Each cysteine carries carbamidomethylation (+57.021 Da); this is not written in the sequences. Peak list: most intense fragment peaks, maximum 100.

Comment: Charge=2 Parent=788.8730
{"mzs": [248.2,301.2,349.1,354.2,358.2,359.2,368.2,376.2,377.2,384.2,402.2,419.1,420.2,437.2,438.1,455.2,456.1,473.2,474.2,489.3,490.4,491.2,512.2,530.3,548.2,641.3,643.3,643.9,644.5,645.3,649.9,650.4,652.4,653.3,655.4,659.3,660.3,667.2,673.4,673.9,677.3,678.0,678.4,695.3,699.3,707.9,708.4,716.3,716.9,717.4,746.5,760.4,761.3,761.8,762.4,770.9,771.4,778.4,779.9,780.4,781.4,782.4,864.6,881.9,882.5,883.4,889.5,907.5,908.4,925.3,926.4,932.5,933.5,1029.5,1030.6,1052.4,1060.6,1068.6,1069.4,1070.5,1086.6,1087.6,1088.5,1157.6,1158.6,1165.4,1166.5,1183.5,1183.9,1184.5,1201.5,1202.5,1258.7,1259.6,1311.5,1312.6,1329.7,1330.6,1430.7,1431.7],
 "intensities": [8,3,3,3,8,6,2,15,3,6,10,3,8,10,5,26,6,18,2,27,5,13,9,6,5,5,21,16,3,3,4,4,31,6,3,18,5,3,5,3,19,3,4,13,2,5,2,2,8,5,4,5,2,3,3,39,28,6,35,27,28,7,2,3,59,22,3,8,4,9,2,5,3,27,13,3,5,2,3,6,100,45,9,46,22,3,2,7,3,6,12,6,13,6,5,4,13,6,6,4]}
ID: GSSSTAGFTEYLQTK
Probability: 99%
Other contenders: none
Intensity explained: 68%
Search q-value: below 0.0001
Source protein: PBP domain-containing protein (AB1Y20_002553, A0AB34J9D1)
Location: 170-184
Precursor neutral mass: 1575.731 Da
Residues whose order the peaks leave open: none
Peak labels:
248.2: y2
301.2: b4-H2O
358.2: y3-H2O
376.2: y3
377.2: y3 isotope
402.2: b5-H2O
420.2: b5
473.2: b6-H2O
489.3: y4
490.4: y4 isotope
491.2: b6
530.3: b7-H2O
548.2: b7
652.4: y5
653.3: y5 isotope
673.4: y12(2+)
677.3: b8-H2O
695.3: b8
716.9: y13(2+)
760.4: y14(2+)
778.4: b9-H2O
779.9: parent-H2O(2+)
781.4: y6
782.4: y6 isotope
882.5: y7
883.4: y7 isotope
907.5: b10-H2O
908.4: b10-H2O isotope
925.3: b10
926.4: b10 isotope
1029.5: y8
1030.6: y8 isotope
1068.6: y9-H2O
1070.5: b11-H2O
1086.6: y9
1087.6: y9 isotope
1088.5: b11
1157.6: y10
1158.6: y10 isotope
1183.5: b12-H2O
1201.5: b12
1202.5: b12 isotope
1258.7: y11
1259.6: y11 isotope
1311.5: b13-H2O
1329.7: b13
1330.6: b13 isotope
1430.7: b14
1431.7: b14 isotope

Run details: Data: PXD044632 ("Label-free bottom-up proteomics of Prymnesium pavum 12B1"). Organism of origin: Prymnesium parvum. The sample: strain: 12B1; material: lyophilized cell pellet; extract: tryptic peptides (urea/SDS lysate). Protease: trypsin. Measured on Orbitrap Fusion (CID). Fragments were measured at unit resolution, so match them within 0.5 m/z.